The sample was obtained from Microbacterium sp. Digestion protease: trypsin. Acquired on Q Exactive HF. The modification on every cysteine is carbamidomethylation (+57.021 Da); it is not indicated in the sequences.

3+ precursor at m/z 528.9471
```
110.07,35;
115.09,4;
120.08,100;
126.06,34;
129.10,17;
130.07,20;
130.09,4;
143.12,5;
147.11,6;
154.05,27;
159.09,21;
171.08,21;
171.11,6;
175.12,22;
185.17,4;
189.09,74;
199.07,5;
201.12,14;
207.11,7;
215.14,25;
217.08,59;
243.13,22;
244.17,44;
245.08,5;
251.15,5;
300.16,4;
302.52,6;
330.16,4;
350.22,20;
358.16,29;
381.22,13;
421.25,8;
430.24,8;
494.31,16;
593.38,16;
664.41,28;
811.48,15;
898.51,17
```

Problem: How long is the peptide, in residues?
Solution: 14 residues.

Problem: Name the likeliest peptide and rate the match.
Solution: SELEDLSFAVLHPK
Posterior probability: 99%

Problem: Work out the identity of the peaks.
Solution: 147.11 y1 +K, 244.17 y2 +P, 381.22 y3 +H, 494.31 y4 +L, 593.38 y5 +V, 664.41 y6 +A, 811.48 y7 +F, 898.51 y8 +S, 217.08 b2 +SE, 330.16 b3 +L, 129.10 y1-H2O, 130.09 y1-NH3, 199.07 b2-H2O, 189.09 a2, 143.12 internal AV-CO, 171.11 internal AV, 201.12 internal LS, 215.14 internal EL-CO, 243.13 internal EL, 245.08 internal ED, 251.15 internal LH, 350.22 internal VLH, 358.16 internal LED, 421.25 internal AVLH, 110.07 immonium H, 120.08 immonium F

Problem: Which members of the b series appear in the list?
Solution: b2 and b3.

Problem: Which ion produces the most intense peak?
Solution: The ion observed at m/z 120.08 is immonium F. It represents the immonium ion of phenylalanine.

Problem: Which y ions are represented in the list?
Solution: y1, y2, y3, y4, y5, y6, y7 and y8.